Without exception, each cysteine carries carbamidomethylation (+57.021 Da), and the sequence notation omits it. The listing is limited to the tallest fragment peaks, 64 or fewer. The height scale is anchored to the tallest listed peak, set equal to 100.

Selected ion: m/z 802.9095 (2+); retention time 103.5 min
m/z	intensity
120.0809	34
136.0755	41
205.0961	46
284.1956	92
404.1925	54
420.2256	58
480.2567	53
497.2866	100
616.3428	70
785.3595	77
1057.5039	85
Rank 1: GFANQVDEKPVWSK
Confidence: low
Fragment annotation: 120.0809 = imm(F); 205.0961 = b2; 420.2256 = y3; 616.3428 = y5

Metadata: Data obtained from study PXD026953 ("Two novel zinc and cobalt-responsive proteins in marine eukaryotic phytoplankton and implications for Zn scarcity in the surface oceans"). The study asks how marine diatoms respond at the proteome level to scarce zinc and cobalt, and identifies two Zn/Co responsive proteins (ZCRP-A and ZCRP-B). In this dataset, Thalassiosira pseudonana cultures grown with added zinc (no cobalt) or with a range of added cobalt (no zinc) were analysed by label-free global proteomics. Sample conditions: organism: Thalassiosira pseudonana; strain: CCMP1335; material: whole cells; treatment: zinc added (no cobalt); time: log phase; medium: EDTA-buffered trace metal seawater medium. Proteins were subjected to digestion with trypsin. Measurements were performed with Q Exactive as the instrument.